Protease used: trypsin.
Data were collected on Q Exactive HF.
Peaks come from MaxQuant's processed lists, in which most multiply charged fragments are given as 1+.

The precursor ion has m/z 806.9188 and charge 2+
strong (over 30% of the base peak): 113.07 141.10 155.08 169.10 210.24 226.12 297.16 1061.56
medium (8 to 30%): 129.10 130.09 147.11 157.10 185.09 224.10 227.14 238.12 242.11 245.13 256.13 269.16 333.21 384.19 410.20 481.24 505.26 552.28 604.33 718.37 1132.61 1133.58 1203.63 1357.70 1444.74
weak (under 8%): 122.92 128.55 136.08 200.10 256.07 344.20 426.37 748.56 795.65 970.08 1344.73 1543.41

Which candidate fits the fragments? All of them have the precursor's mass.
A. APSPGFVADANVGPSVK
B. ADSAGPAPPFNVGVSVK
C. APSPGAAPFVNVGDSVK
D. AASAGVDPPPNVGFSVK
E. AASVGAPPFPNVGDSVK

APSPGAAPFVNVGDSVK (C). The b and y ion matches total 8 for A, 2 for B, 15 for C, 2 for D and 5 for E.

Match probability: 99%
Interpreted peaks: 1061.56 = y_10 | 226.12 = internal-PGA | 141.10 = a_2 | 169.10 = b_2 | 297.16 = internal-PGAA | 155.08 = internal-PG | 185.09 = internal-PS | 256.13 = b_3 | 147.11 = y_1 | 129.10 = y_1-H2O | 157.10 = internal-VG | 1132.61 = y_11 | 552.28 = b_7 | 505.26 = y_5 | 1357.70 = y_14 | 224.10 = internal-SPG-H2O | 604.33 = y_6 | 245.13 = internal-PF | 130.09 = y_1-NH3 | 1444.74 = y_15 | 718.37 = y_7 | 481.24 = b_6 | 1203.63 = y_12 | 238.12 = b_3-H2O | 333.21 = y_3 | 410.20 = b_5 | 242.11 = internal-SPG | 344.20 = internal-PFV | 200.10 = internal-GAA